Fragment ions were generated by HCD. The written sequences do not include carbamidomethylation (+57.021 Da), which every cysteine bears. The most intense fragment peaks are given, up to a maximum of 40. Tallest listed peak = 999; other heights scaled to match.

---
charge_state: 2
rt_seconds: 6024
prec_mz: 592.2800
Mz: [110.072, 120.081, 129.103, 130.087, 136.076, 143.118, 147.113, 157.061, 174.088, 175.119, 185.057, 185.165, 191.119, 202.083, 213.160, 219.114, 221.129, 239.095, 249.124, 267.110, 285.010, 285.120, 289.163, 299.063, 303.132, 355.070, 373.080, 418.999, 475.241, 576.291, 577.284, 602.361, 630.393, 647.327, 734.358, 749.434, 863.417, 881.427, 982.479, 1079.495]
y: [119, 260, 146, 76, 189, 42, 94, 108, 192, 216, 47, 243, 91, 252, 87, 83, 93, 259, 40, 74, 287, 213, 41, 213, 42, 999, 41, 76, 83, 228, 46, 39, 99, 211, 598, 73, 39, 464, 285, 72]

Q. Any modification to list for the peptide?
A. No, nothing to report.

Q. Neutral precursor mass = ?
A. Using (m/z − 1.00728) × 2, the mass is 1182.545 Da.

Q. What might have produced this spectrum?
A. NSTFSATWNR
Conf.: confident

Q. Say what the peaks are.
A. 175.12 = y1, 289.16 = y2, 475.24 = y3, 576.29 = y4, 647.33 = y5, 734.36 = y6, 881.43 = y7, 982.48 = y8, 202.08 = b2, 303.13 = b3, 863.42 = y7-H2O, 185.06 = b2-NH3, 285.12 = b3-H2O, 174.09 = a2, 221.13 = internal-TF-CO, 249.12 = internal-TF, 120.08 = immonium F

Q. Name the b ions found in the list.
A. b2 and b3.